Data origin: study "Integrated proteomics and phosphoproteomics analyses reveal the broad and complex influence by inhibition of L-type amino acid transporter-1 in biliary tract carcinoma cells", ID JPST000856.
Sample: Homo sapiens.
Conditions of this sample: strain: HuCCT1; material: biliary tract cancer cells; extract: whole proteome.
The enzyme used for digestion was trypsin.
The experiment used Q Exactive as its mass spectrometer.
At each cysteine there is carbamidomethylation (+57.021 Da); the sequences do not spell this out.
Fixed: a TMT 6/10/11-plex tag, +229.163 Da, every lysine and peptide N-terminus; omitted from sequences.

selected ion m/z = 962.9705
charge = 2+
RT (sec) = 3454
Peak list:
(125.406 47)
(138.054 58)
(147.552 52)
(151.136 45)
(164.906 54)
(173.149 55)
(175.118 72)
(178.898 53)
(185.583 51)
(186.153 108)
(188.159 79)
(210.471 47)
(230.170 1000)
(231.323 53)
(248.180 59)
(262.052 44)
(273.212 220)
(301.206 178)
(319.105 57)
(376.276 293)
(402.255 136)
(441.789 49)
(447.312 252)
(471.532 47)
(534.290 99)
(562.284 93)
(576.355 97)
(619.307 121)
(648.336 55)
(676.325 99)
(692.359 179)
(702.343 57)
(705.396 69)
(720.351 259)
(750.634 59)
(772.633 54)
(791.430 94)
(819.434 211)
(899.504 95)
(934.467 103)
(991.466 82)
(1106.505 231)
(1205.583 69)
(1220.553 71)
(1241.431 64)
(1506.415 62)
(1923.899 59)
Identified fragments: whole tag 230.17, a_1 273.21, b_1 301.21, internal-TCG 319.11, y_1 376.28, b_2 402.26, y_2 447.31, a_3 534.29, b_3 562.28, y_3 576.36, b_4 619.31, a_5 692.36, b_5-H2O 702.34, y_4 705.40, b_5 720.35, y_6 934.47, b_8 991.47, b_9 1106.51, y_9 1205.58
First choice: ATCGTVGDDNEEAK
Confidence: 99%
Modifications: only the fixed ones
Molecular formula: C72[13C]8H131N19[15N]2O31S
Mass error: +0.8 ppm
Bond coverage: 11 of 13
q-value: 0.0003
Organism: Homo sapiens
Measured neutral mass: 1923.926 Da
Order taken from the database: V6-D8